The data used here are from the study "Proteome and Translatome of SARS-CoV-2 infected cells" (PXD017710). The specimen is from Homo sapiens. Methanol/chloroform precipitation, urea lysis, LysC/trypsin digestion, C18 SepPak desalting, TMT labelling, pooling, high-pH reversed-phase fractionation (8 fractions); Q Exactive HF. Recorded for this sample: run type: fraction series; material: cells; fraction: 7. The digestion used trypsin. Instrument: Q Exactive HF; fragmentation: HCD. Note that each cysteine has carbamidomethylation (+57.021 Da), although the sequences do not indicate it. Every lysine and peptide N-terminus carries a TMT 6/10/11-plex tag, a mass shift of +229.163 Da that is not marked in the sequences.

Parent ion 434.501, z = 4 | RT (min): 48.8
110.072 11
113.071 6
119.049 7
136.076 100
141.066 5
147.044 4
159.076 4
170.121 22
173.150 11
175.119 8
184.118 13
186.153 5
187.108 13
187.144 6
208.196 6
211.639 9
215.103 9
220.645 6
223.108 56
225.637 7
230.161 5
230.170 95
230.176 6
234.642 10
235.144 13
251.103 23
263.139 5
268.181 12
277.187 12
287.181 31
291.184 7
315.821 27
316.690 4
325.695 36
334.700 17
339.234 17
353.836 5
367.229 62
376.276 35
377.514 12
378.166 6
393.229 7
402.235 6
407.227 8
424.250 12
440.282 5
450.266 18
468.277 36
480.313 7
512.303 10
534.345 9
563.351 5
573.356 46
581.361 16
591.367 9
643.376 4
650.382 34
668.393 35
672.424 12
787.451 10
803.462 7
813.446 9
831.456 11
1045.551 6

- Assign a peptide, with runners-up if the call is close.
  HTLSYVDVGTGK 99%

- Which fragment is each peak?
  110.072 is imm. H; 136.076 is imm. Y; 141.066 is internal GT-H2O; 159.076 is internal GT; 184.118 is b(1)++; 187.108 is internal VD-CO; 215.103 is internal VD; 223.108 is internal SY-CO; 225.637 is b(2)-H2O++; 230.170 is intact tag; 234.642 is b(2)++; 235.144 is internal YV-CO; 251.103 is internal SY; 263.139 is internal YV; 287.181 is y(4)-H2O++; 291.184 is b(3)++; 325.695 is b(4)-H2O++; 334.700 is b(4)++; 339.234 is a(1); 367.229 is b(1); 376.276 is y(1); 378.166 is internal YVD; 407.227 is b(5)-H2O++; 440.282 is a(2); 450.266 is b(2)-H2O; 468.277 is b(2); 534.345 is y(3); 563.351 is b(3)-H2O; 573.356 is y(4)-H2O; 581.361 is b(3); 591.367 is y(4); 650.382 is b(4)-H2O; 668.393 is b(4); 672.424 is y(5)-H2O; 787.451 is y(6)-H2O; 803.462 is a(5); 813.446 is b(5)-H2O; 831.456 is b(5); 1045.551 is b(7)